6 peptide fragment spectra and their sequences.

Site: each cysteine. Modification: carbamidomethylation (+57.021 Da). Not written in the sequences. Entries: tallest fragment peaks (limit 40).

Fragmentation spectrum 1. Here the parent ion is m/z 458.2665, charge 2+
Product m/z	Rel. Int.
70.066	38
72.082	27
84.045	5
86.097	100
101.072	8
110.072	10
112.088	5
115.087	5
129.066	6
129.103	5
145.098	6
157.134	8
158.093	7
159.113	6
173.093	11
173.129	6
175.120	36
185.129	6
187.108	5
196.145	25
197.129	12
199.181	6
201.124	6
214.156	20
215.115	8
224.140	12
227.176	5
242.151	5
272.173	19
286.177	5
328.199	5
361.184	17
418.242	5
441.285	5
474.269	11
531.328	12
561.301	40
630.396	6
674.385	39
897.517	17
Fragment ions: y1 +R = 175.120 | y3 +GE = 361.184 | y4 +I = 474.269 | y5 +S = 561.301 | y6 +I = 674.385 | b2 +QI = 242.151 | y1-NH3 = 158.093 | b2-H2O = 224.140 | a1 = 101.072 | a2 = 214.156 | int IS-CO = 173.129 | int II-CO = 199.181 | int IS = 201.124 | int II = 227.176 | imm(E-H2O) = 84.045 | imm(L/I) = 86.097 | imm(R-NH3) = 112.088
First choice: QIISIGER
Posterior probability: 98%
PTMs: none
Calculated mass: 914.5185 Da
Precursor mass error: -0.1 ppm
Backbone bonds with an ion: 5 of 7
Order not shown by the fragments: Q1-I2, G6-E7

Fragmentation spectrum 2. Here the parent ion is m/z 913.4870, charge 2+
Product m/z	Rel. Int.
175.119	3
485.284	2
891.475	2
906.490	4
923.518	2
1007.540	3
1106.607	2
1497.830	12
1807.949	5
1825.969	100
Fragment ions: y1 +R = 175.119 | y5 = 485.284 | y9 = 923.518 | y14 = 1497.830 | y9-NH3 = 906.490 | y10-NH3 = 1007.540 | y11-NH3 = 1106.607 | precursor = 1825.969
First choice: VNDNFLVTPGQRPAAAR
Posterior probability: 90%
PTMs: none
Calculated mass: 1824.9595 Da
Precursor mass error: -0.0 ppm
Backbone bonds with an ion: 4 of 16
Order not shown by the fragments: V1-D3, N4-T8, P9-R12, P13-A16

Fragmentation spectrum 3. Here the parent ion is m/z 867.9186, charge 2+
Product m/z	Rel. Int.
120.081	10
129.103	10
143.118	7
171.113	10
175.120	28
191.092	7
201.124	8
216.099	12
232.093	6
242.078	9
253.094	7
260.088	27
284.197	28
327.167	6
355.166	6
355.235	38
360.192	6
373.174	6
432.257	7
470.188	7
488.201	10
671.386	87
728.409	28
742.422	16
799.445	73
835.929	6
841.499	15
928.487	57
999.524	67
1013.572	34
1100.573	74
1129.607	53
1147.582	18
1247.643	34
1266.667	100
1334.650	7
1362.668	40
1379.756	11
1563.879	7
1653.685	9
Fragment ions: y1 +R = 175.120 | y4 +GTV = 432.257 | y7 +PAA = 671.386 | y8 +A = 742.422 | y9 +G = 799.445 | y10 +E = 928.487 | y11 +A = 999.524 | y12 +T = 1100.573 | y13 +F = 1247.643 | y14 +D = 1362.668 | b3 +DGS = 260.088 | b4 +I = 373.174 | b5 +D = 488.201 | b3-H2O = 242.078 | b4-H2O = 355.166 | b5-H2O = 470.188 | a3 = 232.093 | int SI = 201.124 | imm(F) = 120.081
First choice: DGSIDFTAEGAPAAGTVR
Posterior probability: 99%
PTMs: none
Calculated mass: 1733.8220 Da
Precursor mass error: +0.3 ppm
Backbone bonds with an ion: 11 of 17
Order not shown by the fragments: D1-S3, P12-A14, G15-V17

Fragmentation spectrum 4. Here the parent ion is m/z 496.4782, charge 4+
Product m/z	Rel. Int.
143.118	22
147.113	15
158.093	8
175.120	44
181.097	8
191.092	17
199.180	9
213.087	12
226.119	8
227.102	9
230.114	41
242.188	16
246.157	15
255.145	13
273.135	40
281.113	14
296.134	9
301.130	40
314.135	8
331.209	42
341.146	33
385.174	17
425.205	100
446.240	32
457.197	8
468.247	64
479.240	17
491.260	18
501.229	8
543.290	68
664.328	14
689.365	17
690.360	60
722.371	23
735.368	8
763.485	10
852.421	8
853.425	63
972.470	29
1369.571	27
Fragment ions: y1 +R = 175.120 | y3 +GV = 331.209 | y4 +D = 446.240 | y5 +P = 543.290 | b3 +TGH = 296.134 | b12 = 1369.571 | b12+++ = 457.197 | y1-NH3 = 158.093 | int PEN = 341.146
First choice: TGHEVACHHPENAPDGVR
Posterior probability: 90%
PTMs: only the fixed ones
Calculated mass: 1981.8813 Da
Precursor mass error: +1.2 ppm
Backbone bonds with an ion: 6 of 17
Order not shown by the fragments: T1-H3, E4-N12, G16-V17

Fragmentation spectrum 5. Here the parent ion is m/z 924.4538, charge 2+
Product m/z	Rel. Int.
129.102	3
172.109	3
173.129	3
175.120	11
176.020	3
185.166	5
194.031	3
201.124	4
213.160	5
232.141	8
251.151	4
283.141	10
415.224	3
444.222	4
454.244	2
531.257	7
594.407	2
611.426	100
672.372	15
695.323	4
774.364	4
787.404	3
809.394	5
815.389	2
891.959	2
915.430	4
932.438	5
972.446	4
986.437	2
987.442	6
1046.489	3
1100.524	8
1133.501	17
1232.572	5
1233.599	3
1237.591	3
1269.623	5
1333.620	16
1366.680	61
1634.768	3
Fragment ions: y1 +R = 175.120 | y2 +G = 232.141 | y4 +PD = 444.222 | y5 +S = 531.257 | y7 +GW = 774.364 | y9 +GT = 932.438 | y10 +N = 1046.489 | y11 +S = 1133.501 | y12 +V = 1232.572 | y13 +T = 1333.620 | y16 +SDV = 1634.768 | b2 +VL = 213.160 | b4 +SD = 415.224 | a2 = 185.166 | precursor-NH3++ = 915.430
First choice: VLSDVTVSNGTGWSPDGR via the M+1 peak
Posterior probability: 90%
PTMs: none
Calculated mass: 1845.8857 Da
Backbone bonds with an ion: 12 of 17
Order not shown by the fragments: V1-L2, S3-D4, G10-T11, G12-W13, P15-D16

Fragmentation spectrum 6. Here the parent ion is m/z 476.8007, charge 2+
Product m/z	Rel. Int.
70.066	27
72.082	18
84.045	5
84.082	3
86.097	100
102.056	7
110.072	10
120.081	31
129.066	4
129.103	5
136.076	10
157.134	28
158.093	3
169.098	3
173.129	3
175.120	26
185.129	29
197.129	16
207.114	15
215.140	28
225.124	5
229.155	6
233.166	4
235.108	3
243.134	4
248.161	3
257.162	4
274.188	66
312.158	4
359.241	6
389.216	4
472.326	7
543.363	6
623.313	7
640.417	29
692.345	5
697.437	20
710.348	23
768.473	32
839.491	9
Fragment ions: y1 +R = 175.120 | y3 +AL = 359.241 | y4 +I = 472.326 | y5 +A = 543.363 | y6 +P = 640.417 | y7 +G = 697.437 | y8 +A = 768.473 | b2 +LA = 185.129 | y1-NH3 = 158.093 | a2 = 157.134 | int AG = 129.066 | int PA = 169.098 | imm(P) = 70.066 | imm(L/I) = 86.097
First choice: LAAGPAIALR
Posterior probability: 99%
PTMs: none
Calculated mass: 951.5866 Da
Precursor mass error: +0.3 ppm
Backbone bonds with an ion: 7 of 9
Order not shown by the fragments: L1-A2, A8-L9

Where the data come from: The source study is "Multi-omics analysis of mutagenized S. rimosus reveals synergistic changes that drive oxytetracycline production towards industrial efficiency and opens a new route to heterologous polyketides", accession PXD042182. In terms of species, the sample is from Streptomyces rimosus subsp. rimosus. Multi-omics comparison of wild-type Streptomyces rimosus with a classical-mutagenesis oxytetracycline hyperproducer, and a derivative in which the oxytetracycline cluster was deleted, grown in mannitol minimal medium. Label-free proteomes were taken during the oxytetracycline production phase (24 h) in biological triplicates. The runs here are MaxQuant peak-list partitions that each contain spectra from all samples. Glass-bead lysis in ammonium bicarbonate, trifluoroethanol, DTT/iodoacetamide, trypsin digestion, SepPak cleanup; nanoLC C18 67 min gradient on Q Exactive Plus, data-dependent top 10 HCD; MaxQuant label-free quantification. Protease used: trypsin. Fragment peaks have been charge-reduced to 1+ wherever their charge could be determined.